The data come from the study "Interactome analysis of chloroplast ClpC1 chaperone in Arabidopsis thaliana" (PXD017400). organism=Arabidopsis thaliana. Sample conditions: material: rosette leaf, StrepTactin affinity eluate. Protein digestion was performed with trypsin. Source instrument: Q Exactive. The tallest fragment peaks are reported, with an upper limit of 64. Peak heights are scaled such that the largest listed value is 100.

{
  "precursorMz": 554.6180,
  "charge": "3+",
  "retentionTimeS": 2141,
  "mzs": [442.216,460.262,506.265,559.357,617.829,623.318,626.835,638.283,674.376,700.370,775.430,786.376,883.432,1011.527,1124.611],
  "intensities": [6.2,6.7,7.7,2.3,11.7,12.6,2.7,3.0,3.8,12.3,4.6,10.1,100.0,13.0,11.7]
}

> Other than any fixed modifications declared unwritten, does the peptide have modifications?
No, there is none to report.

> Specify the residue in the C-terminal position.
Arginine [R].

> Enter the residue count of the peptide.
It has 13 residues.

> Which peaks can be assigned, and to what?
442.216 y7++
506.265 y8++
617.829 y10-H2O++
623.318 y5
626.835 y10++
638.283 int(PYYVD)
700.370 y11++
786.376 y6
883.432 y7
1011.527 y8
1124.611 y9

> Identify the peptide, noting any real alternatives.
DFFQLKPYYVDAR
ID confidence: 99%
Close rivals: none